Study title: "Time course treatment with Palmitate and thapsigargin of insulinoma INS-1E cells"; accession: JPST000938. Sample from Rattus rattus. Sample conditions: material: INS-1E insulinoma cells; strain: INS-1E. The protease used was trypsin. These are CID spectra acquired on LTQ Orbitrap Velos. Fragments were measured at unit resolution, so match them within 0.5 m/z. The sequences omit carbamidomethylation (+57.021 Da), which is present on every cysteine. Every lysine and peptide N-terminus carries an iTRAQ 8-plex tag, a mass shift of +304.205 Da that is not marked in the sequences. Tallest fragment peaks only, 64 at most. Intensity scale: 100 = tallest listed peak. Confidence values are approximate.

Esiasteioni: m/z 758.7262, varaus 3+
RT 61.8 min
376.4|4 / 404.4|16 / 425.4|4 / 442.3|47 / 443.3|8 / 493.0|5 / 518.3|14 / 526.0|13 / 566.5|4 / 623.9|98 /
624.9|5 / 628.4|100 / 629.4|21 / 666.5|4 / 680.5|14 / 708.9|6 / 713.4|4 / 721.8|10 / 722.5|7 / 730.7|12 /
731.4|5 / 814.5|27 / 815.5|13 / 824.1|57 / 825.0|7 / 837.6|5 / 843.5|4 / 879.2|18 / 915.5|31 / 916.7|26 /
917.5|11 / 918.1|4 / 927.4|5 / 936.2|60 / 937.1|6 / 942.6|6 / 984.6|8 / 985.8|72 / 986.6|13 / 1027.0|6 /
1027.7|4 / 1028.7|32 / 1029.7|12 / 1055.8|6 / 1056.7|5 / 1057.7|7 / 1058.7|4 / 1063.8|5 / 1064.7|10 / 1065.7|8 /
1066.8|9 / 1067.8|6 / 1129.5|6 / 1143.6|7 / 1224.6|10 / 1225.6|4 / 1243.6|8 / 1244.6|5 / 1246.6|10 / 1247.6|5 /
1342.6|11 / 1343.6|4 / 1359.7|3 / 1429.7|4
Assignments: none
Matches: no confident match
Measured neutral mass: 2273.157 Da